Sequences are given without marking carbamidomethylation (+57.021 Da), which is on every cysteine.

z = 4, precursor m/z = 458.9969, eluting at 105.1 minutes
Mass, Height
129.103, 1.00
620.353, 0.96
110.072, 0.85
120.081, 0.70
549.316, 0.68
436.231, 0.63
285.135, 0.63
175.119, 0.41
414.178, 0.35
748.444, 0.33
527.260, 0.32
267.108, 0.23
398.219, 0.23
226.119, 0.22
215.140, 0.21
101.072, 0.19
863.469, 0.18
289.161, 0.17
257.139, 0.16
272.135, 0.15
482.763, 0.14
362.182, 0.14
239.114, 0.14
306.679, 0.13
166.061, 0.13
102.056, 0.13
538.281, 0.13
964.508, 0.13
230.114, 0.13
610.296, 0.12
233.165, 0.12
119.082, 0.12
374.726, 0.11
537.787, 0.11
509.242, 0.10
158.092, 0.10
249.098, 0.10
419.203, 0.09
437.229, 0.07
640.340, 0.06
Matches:
#1 IFHELTQTDKALFNR - 99%
Modified residues: none | Theoretical neutral mass: 1831.9581 Da | Precursor mass error: +0.2 ppm | Explained intensity: 82% | Bond coverage: 11 of 14 | From protein: C-1-tetrahydrofolate synthase, cytoplasmic (MTHFD1, P11586) | Location: 464-478 | Taxon: Homo sapiens | Precursor neutral mass: 1831.958 Da
Ions assigned: 101.07 [imm Q], 102.06 [imm E], 110.07 [imm H], 120.08 [imm F], 158.09 [y1-NH3], 175.12 [y1], 215.14 [internal LT], 230.11 [internal TQ], 233.17 [a2], 239.11 [internal HE-CO], 249.10 [internal HE-H2O], 257.14 [internal FH-CO], 267.11 [internal HE], 272.14 [y2-NH3], 285.14 [internal FH], 289.16 [y2], 374.73 [y6++], 398.22 [b3], 414.18 [internal FHE], 419.20 [y3-NH3], 436.23 [y3], 482.76 [y8++], 509.24 [b4-H2O], 527.26 [b4], 537.79 [y9-H2O++], 538.28 [y9-NH3++], 549.32 [y4], 620.35 [y5], 640.34 [b5], 748.44 [y6], 863.47 [y7], 964.51 [y8]

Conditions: Taxon: Homo sapiens. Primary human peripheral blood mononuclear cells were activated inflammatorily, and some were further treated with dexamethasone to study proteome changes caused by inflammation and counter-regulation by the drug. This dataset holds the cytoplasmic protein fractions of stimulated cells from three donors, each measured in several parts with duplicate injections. Conditions of this sample: material: peripheral blood mononuclear cells; treatment: inflammatory stimulation; extract: cytoplasmic protein fraction; method: Q Exactive, shotgun LC-MS/MS. Digestion: trypsin. Peptide fragmentation: HCD.